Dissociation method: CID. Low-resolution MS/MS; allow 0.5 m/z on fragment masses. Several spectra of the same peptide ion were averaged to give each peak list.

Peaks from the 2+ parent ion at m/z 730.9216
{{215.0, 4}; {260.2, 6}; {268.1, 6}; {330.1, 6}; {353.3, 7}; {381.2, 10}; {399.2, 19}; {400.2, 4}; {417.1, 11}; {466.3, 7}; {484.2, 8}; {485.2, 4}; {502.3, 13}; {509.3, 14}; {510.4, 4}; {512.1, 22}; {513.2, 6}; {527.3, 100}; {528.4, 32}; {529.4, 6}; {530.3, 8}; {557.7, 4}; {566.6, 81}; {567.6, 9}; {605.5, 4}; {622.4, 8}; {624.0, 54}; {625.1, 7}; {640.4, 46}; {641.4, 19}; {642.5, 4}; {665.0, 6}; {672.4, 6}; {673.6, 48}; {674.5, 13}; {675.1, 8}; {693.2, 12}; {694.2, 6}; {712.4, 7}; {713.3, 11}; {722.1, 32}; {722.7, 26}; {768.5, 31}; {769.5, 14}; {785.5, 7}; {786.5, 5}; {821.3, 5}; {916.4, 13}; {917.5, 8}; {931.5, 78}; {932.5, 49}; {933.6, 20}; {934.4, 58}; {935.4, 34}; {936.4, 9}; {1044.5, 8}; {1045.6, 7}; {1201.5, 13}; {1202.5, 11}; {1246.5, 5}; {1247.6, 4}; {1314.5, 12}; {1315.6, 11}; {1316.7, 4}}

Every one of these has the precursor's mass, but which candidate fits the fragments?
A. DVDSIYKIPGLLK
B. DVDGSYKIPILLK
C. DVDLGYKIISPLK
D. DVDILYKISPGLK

It is A, DVDSIYKIPGLLK. b and y ions that find a matching peak: 20 for A, 9 for B, 12 for C and 9 for D.

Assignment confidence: very strong, 99%
Peak labels:
260.2 y2
527.3 y5
640.4 y6
768.5 y7
931.5 y8
466.3 y8^2
1044.5 y9
566.6 y10^2
624.0 y11^2
673.6 y12^2
215.0 b2
330.1 b3
417.1 b4
530.3 b5
693.2 b6
821.3 b7
934.4 b8
1201.5 b11
1314.5 b12
509.3 y5-H2O
399.2 b4-H2O
512.1 b5-H2O
675.1 b6-H2O
916.4 b8-H2O
502.3 a5
722.1 precursor-H2O^2
400.2 b4-H2O 13C
510.4 y5-H2O 13C
513.2 b5-H2O 13C
528.4 y5 13C
641.4 y6 13C
694.2 b6 13C
769.5 y7 13C
932.5 y8 13C
935.4 b8 13C
1045.6 y9 13C
1202.5 b11 13C
1315.6 b12 13C